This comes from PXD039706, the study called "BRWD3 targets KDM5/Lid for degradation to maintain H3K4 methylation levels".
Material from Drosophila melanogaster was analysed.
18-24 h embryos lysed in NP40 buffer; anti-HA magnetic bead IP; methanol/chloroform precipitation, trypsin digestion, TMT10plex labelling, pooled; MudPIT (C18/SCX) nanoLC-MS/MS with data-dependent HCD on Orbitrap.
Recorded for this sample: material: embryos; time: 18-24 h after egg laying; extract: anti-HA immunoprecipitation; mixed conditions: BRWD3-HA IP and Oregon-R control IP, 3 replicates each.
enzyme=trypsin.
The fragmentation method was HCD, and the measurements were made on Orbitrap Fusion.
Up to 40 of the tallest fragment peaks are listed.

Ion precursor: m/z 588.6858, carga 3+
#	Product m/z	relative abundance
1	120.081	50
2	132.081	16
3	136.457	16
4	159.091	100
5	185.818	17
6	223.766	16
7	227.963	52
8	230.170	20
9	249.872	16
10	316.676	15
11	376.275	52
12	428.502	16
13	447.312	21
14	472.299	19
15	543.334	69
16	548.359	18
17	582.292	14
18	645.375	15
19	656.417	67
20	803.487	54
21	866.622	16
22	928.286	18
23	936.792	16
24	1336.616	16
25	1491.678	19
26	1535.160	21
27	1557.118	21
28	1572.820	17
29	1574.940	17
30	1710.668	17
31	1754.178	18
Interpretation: [+229.1629]-ELALFLWNTAK[+229.1629]
How sure: 0.99
Mods: a TMT 6/10/11-plex tag on the N-terminus and a TMT 6/10/11-plex tag on K11; Molecular formula: C79[13C]8H136N16[15N]2O20; Calculated mass: 1763.0387 Da; Explained intensity: 56%; Protein's organism: Drosophila melanogaster; Observed mass: 1763.036 Da; Stretches of unproven order: E1-L2, L6-N8
Fragment matches: Imm-W 159.09, b(3) 543.33, b(4) 656.42, b(5) 803.49, y(1) 376.28, Imm-F 120.08, y(2) 447.31, whole tag 230.17, b(2) 472.30, y(3) 548.36, y(4)-17 645.38